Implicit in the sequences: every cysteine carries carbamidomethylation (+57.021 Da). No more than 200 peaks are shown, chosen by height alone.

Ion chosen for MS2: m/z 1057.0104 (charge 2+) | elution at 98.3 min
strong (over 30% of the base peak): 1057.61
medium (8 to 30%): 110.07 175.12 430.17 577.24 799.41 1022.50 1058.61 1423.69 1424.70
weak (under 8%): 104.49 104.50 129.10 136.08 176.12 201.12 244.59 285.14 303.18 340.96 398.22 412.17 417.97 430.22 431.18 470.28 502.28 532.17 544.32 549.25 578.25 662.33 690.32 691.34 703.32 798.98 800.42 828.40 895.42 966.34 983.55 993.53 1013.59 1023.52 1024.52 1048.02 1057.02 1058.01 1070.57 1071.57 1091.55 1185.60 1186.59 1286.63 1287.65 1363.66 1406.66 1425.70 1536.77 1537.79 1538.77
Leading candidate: YEHFIHTDSALPAEQQAR [secure]
Monoisotopic mass: 2112.0025 Da
Explained intensity: 44%
Backbone bonds with an ion: 10 of 17
Species: Bordetella bronchiseptica
Identified fragments: 175.12 y1, 502.28 y4, 799.41 y7, 983.55 y9, 1070.57 y10, 1185.60 y11, 1286.63 y12, 1423.69 y13, 1536.77 y14, 430.17 b3, 577.24 b4, 690.32 b5, 1406.66 y13-NH3, 412.17 b3-H2O, 549.25 a4, 662.33 a5, 1048.02 parent-H2O++, 285.14 int HF, 398.22 int HFI, 110.07 imm. H, 136.08 imm. Y, 176.12 y1 isotope, 431.18 b3 isotope, 578.25 b4 isotope, 1071.57 y10 isotope, 1424.70 y13 isotope, 1425.70 y13 2nd isotope

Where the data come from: The specimen is from Bordetella bronchiseptica. Experimental condition: material: cells; medium: Stainer-Scholte medium. Digestion protease: trypsin. The peptides were measured on Q Exactive.